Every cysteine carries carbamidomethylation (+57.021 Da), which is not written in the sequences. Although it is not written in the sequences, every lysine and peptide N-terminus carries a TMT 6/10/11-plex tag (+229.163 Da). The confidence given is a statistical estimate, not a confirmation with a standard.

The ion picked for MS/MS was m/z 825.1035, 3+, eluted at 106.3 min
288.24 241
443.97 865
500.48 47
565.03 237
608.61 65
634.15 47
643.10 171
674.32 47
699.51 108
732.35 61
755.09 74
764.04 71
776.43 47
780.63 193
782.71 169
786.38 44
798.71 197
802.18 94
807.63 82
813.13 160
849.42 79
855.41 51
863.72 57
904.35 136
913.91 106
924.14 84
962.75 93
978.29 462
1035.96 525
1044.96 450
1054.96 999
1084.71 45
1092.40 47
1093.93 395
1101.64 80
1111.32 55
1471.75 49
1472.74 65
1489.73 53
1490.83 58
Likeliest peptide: SKPDLESS[Phospho]LESLVFDLR (60%); else SKPDLES[Phospho]SLESLVFDLR (40%)
Protein: M-phase phosphoprotein 8 (MPHOSPH8, Q99549)
Residues: 182-198
Assigned peaks for the first candidate: 288.24 = y2, 443.97 = b4++, 500.48 = b5++, 565.03 = b6++, 608.61 = b7++, 643.10 = b8-H3PO4++, 674.32 = b2, 699.51 = b9-H3PO4++, 764.04 = b10-H3PO4++, 807.63 = b11-H3PO4++, 813.13 = b10++, 849.42 = y7, 904.35 = b12-H2O++ or b12-NH3++, 913.91 = b13-H3PO4++, 962.75 = b13++, 978.29 = y8, 1035.96 = b14++, 1044.96 = b15-H3PO4++, 1084.71 = b15-H2O++, 1093.93 = b15++, 1489.73 = y13-H3PO4, 1490.83 = y13-H3PO4 13C

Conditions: Sample source (organism): Homo sapiens. The sample: strain: HEK293T; material: cells; extract: phosphopeptide enrichment (Fe-NTA); fraction: 6. The proteins had been digested by trypsin. MS/MS on Orbitrap Fusion Lumos, fragmentation by CID. MS2 resolution: low (0.5 m/z tolerance).